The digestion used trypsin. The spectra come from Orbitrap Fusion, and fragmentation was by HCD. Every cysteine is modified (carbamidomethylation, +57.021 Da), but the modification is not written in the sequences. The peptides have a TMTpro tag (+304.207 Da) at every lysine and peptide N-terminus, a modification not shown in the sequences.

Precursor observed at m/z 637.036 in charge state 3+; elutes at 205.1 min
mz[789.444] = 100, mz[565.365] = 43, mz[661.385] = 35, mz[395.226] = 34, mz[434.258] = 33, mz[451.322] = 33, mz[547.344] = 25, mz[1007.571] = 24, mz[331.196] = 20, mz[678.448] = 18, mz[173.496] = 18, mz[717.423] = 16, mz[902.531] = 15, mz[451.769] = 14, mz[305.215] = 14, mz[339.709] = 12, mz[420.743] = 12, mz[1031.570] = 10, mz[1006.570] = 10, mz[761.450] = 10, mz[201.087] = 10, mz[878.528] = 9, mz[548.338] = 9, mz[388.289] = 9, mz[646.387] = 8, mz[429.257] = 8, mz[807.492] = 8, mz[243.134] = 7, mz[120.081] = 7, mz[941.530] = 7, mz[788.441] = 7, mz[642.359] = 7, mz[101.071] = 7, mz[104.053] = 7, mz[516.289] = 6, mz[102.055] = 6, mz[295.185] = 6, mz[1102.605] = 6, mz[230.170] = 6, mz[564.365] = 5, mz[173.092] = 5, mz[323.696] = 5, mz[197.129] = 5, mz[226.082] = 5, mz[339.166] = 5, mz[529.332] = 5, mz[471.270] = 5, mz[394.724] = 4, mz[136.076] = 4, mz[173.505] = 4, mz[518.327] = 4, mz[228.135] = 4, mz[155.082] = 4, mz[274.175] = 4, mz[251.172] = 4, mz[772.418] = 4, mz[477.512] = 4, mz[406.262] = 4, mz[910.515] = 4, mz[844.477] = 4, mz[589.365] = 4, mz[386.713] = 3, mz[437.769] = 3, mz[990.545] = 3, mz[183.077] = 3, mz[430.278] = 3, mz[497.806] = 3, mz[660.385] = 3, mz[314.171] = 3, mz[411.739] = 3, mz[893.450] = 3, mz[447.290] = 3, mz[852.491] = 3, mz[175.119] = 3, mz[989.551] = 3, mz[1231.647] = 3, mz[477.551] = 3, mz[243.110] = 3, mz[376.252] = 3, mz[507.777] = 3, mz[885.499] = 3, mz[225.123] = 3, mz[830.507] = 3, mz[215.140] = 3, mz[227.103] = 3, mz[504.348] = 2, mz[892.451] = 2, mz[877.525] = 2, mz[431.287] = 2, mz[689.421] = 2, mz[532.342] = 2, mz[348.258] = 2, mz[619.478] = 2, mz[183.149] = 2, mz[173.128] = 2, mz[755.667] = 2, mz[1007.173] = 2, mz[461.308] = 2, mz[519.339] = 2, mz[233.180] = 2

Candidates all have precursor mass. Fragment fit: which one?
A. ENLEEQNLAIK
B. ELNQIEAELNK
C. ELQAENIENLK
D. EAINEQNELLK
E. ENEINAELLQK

Choice B (ELNQIEAELNK).

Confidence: 99%
Marked peaks:
451.322,y1
565.365,y2
678.448,y3
807.492,y4
878.528,y5
1007.571,y6
434.258,b1
547.344,b2
661.385,b3
789.444,b4
902.531,b5
1031.570,b6
1102.605,b7
1231.647,b8
548.338,y2-NH3
989.551,y6-H2O
990.545,y6-NH3
529.332,b2-H2O
772.418,b4-NH3
885.499,b5-NH3
406.262,a1
761.450,a4
173.092,EA-CO internal
183.077,EA-H2O internal
201.087,EA internal
215.140,IE-CO internal
225.123,IE-H2O internal
228.135,LN internal
243.110,NQ internal
243.134,IE internal
314.171,IEA internal
101.071,immonium Q
102.055,immonium E
305.215,intact tag
Likely interfering peptide: AAAAGALAPGPLPDLAAR/3 at m/z 636.37, with y1 175.119, y4 430.278, b2 447.290, b3 518.327, b4 589.365, y6 642.359, b5 646.387, b6 717.423, b7 830.507, y8 852.491, y10 1006.570